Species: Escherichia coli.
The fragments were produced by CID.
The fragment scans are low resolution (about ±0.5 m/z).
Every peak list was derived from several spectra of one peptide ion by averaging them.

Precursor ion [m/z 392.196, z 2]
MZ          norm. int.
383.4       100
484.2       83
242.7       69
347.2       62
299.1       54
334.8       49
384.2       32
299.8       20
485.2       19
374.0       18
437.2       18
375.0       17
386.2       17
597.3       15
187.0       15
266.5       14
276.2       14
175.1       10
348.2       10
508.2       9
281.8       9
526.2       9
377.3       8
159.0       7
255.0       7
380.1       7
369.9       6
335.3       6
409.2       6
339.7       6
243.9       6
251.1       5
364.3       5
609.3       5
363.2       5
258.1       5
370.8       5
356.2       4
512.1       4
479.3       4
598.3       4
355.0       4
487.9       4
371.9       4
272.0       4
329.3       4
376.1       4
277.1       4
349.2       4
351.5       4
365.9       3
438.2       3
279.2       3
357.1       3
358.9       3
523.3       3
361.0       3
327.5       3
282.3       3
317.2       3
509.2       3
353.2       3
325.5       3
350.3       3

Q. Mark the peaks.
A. 175.1 [y1]; 276.2 [y2]; 347.2 [y3]; 484.2 [y4]; 242.7 [y4²⁺]; 299.8 [y6²⁺]; 437.2 [b5]; 508.2 [b6]; 609.3 [b7]; 258.1 [y2-H2O]; 523.3 [y5-H2O]; 383.4 [precursor-H2O²⁺]; 438.2 [b5+i]; 485.2 [y4+i]; 509.2 [b6+i]

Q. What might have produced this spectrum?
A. NAGGHATR (very strong, 99%)